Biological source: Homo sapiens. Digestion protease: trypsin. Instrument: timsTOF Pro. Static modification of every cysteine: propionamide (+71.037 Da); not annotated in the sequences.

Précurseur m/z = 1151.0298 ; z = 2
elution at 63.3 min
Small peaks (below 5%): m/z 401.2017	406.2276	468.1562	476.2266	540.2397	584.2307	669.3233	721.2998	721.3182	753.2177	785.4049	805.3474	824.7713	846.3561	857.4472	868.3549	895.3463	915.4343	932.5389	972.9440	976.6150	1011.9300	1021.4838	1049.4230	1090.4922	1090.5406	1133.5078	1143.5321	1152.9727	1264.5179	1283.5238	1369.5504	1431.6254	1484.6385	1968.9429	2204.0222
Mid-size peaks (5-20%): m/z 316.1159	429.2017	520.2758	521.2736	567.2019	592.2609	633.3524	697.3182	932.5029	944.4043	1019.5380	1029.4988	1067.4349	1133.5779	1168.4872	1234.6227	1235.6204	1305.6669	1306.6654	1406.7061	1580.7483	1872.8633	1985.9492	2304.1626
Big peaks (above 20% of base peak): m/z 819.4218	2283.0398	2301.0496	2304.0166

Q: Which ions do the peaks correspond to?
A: parent (2301.05) | y8 (819.42) | b4 (429.20) | b3 (316.12) | y10 (1019.54) | y18 (1985.95) | y6 (633.35) | y9 (932.50) | y17 (1872.86) | y15 (1580.75) | y13 iso1 (1306.67) | y11 (1133.58) | b9 (1067.43) | y13 (1305.67) | y14 (1406.71) | y12 iso1 (1235.62) | y12 (1234.62) | b5 (592.26) | y5 (520.28) | b10 (1168.49) | y4 (406.23) | b12 (1369.55) | y18-NH3 (1968.94) | a4 (401.20) | b6 (721.30) | b11-H2O (1264.52) | b7 (895.35) | b9-H2O (1049.42)

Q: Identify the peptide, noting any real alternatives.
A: DEAIYECTATNSLGEINTSAK 99%